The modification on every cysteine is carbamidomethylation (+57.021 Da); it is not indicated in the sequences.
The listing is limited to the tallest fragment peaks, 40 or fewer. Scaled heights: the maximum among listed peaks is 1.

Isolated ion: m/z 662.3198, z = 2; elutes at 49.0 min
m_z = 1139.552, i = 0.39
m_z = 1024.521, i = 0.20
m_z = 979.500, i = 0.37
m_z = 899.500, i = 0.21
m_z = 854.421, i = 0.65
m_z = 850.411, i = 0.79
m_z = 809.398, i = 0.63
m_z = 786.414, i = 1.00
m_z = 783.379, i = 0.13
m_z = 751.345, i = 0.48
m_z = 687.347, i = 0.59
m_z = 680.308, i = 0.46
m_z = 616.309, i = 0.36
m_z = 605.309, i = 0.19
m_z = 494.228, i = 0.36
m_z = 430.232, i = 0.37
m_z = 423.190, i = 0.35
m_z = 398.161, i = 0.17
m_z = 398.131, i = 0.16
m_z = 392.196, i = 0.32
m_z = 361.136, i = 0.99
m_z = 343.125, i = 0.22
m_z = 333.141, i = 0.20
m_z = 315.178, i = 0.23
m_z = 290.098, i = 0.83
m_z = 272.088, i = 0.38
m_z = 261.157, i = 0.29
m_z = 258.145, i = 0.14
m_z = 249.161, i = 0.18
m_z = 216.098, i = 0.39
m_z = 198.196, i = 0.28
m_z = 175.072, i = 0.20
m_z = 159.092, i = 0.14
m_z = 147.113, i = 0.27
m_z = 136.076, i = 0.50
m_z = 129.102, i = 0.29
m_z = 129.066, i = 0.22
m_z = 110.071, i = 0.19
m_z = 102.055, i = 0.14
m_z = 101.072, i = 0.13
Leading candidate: SSDAIVAWAM[Oxidation]EK (high, 99%)
Mods: oxidation on M10
Elemental formula: C57H90N14O20S
Calculated mass: 1322.6177 Da
Explained intensity: 61%
Cleavages seen: 9 of 11
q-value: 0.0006
Measured neutral mass: 1322.625 Da
Explained peaks:
102.055	imm E
129.102	y1-H2O
147.113	y1
159.092	imm W
175.072	b2
258.145	y2-H2O
272.088	b3-H2O
290.098	b3
333.141	a4
343.125	b4-H2O
361.136	b4
423.190	y3
430.232	y4-CH4SO
494.228	y4
616.309	y5-CH4SO
680.308	y5
687.347	y6-CH4SO
751.345	y6
786.414	y7-CH4SO
850.411	y7
899.500	y8-CH4SO

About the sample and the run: The sample analysed here came from Schistosoma mansoni. Adult worms perfused from mice at 45 days, fixed in RNAlater, microdissected; sonicated, RapiGest denaturation, reduction/alkylation, trypsin digestion; nano-LC-MS/MS DDA on Q Exactive HF, Orbitrap Fusion (CID/HCD) or Q Exactive (geLC). Sample details: material: esophageal fragment; time: adult, 45 days after mouse infection. Peptides were generated by digestion with trypsin.